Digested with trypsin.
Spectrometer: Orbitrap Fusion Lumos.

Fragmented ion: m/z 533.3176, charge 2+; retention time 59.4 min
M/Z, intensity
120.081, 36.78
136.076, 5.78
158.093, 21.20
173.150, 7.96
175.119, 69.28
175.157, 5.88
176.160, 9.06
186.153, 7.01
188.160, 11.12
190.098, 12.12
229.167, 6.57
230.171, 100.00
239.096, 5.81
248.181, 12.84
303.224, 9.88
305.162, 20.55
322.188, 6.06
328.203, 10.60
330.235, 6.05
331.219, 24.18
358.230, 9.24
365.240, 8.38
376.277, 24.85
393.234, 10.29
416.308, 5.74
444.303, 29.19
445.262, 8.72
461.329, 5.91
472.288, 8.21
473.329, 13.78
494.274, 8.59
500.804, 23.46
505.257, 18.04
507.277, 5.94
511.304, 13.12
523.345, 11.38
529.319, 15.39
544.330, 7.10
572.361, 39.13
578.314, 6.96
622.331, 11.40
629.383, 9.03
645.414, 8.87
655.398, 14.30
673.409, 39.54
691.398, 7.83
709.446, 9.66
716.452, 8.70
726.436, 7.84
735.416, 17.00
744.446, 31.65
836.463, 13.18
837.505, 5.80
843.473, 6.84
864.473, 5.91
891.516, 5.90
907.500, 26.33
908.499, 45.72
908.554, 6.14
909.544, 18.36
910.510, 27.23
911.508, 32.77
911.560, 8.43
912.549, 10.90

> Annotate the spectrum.
120.08: immonium F
158.09: y1-NH3
175.12: y1
230.17: cleaved tag
303.22: a1
305.16: y2-NH3
322.19: y2
331.22: b1
416.31: a2
444.30: b2
494.27: y4
572.36: b3
622.33: y5
645.41: a4
655.40: b4-H2O
673.41: b4
716.45: a5
726.44: b5-H2O
735.42: y6
744.45: b5
891.52: b6

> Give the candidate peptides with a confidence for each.
(tmt)-TIQTAFR
Probability correct: 99%

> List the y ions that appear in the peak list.
y1, y2, y4, y5 and y6.

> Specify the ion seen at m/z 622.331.
The signal at m/z 622.331 corresponds to y5, namely the last 5 residues (QTAFR), charge 1+.